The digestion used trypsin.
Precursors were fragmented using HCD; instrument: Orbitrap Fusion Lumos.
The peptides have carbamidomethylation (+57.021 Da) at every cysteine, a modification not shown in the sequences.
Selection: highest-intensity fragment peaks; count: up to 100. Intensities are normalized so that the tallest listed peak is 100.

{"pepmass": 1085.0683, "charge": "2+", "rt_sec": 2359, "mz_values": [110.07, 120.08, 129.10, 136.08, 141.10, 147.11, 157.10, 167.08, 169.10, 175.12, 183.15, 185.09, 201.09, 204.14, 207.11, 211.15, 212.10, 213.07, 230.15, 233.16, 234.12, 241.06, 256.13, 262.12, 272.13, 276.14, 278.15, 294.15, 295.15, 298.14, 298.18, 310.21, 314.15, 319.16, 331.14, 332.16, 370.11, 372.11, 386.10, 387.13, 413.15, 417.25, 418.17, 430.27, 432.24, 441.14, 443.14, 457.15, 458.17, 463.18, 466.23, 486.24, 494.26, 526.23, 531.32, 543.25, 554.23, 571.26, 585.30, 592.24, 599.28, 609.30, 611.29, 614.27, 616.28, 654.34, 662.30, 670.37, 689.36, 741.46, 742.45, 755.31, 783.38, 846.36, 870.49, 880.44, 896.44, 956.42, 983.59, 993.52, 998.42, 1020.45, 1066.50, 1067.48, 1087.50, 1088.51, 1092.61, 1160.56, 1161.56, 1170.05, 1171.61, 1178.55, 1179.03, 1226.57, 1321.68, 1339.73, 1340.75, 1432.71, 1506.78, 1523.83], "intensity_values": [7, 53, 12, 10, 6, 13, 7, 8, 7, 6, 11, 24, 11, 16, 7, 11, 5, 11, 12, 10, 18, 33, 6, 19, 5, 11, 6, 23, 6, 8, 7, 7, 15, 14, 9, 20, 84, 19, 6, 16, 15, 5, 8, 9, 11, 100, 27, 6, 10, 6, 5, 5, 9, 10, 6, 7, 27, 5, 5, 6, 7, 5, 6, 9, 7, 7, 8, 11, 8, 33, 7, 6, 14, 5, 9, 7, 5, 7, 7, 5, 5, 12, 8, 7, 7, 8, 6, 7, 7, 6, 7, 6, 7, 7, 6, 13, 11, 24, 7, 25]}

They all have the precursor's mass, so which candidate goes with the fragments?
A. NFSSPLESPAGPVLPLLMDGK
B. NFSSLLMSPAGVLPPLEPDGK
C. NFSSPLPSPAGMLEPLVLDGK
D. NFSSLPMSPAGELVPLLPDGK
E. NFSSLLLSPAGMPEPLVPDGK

Best fit: C
Totals of matched b and y ions: 6 for A, 4 for B, 12 for C, 5 for D and 5 for E.

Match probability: 0.99
Peak annotations: 147.11 [y1], 204.14 [y2], 319.16 [y3], 432.24 [y4], 531.32 [y5], 741.46 [y7], 870.49 [y8], 983.59 [y9], 1339.73 [y13], 670.37 [y13^2+], 1523.83 [y15], 262.12 [b2], 129.10 [y1-H2O], 1506.78 [y15-NH3], 331.14 [b3-H2O], 418.17 [b4-H2O], 234.12 [a2], 256.13 [SPA internal], 272.13 [SSP internal], 298.18 [SPL internal], 310.21 [PLV internal], 599.28 [PAGMLE internal], 120.08 [F immonium]